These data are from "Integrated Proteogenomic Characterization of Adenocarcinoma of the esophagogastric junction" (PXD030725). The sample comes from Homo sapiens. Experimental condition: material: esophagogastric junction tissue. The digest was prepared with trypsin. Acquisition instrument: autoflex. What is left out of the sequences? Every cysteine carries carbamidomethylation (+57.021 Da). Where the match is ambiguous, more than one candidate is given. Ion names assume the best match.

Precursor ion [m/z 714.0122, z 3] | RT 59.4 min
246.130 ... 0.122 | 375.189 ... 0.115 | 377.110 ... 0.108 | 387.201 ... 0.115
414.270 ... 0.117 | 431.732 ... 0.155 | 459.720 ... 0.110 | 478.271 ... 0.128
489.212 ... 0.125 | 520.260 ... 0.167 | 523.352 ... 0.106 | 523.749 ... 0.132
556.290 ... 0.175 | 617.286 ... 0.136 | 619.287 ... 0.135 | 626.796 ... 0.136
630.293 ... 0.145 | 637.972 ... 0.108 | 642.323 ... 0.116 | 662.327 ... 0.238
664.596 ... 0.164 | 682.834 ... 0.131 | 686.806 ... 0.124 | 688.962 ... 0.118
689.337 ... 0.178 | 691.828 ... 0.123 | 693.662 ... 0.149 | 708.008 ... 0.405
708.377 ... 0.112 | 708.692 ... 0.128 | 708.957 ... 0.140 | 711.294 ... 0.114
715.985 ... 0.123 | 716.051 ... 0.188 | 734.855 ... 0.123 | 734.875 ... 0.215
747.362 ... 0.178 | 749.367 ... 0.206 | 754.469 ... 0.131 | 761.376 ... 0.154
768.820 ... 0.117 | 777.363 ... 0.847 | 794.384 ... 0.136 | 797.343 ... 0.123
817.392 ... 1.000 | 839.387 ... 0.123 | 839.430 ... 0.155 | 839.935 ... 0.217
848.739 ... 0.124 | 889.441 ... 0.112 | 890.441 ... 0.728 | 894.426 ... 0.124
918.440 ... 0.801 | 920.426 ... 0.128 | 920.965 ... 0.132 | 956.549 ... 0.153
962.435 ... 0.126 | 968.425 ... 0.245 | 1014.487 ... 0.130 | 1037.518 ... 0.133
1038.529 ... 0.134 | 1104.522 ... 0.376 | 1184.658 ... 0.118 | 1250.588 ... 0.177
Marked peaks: 689.337: y_6; 817.392: y_8 +GA; 918.440: y_9 +T; 459.720: y_9++; 523.749: y_10++ +Q; 1250.588: y_12 +FG; 630.293: b_5; 777.363: b_6 +F; 890.441: b_7 +I; 1037.518: b_8 +F; 662.327: b_11++ +GQT; 387.201: y_3-NH3; 617.286: y_12-NH3++; 747.362: y_14-NH3++; 749.367: a_6; 708.008: precursor-H2O+++; 1038.529: b_8 13C
Peptide call: FRPDNFIFGQTGAGNNWAK
Match confidence: 90%
Calculated monoisotopic mass: 2139.0286 Da
Matched intensity: 46%
Protein match: Tubulin beta-6 chain (TUBB6, Q9BUF5)
Location: 85-103
Species: Homo sapiens
Neutral mass: 2139.015 Da
Residues whose order the peaks leave open: F1-N5, G12-A13, G14-K19